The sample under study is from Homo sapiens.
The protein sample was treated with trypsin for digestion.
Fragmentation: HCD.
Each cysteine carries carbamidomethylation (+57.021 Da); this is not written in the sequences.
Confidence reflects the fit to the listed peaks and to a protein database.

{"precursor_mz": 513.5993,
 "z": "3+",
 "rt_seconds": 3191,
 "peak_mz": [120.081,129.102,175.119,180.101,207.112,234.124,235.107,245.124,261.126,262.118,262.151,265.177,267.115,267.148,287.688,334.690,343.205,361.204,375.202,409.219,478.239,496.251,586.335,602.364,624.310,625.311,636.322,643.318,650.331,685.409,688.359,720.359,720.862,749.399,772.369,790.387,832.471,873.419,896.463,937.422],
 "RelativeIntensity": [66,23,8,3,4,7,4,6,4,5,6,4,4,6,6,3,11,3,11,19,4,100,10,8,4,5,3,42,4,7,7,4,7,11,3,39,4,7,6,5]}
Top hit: VKNFLM[+15.9949]FFSFSR
How sure: 99%
Calculated mass: 1537.7752 Da
Explained intensity: 80%
Precursor neutral mass: 1537.776 Da
Residues whose order the peaks leave open: K2-L5
Peak annotations: 175.119 y1 | 262.151 y2 | 409.219 y3 | 496.251 y4 | 643.318 y5 | 790.387 y6 | 937.422 y7 | 720.359 y11(2+) | 602.364 b5 | 749.399 b6 | 375.202 b6(2+) | 896.463 b7 | 245.124 y2-NH3 | 478.239 y4-H2O | 625.311 y5-H2O | 772.369 y6-H2O | 873.419 y7-CH4SO | 688.359 y11-CH4SO(2+) | 832.471 b7-CH4SO | 207.112 internal FS-CO | 234.124 internal NF-CO | 235.107 internal FS | 261.126 internal LM[+15.9949] | 262.118 internal NF | 120.081 immonium F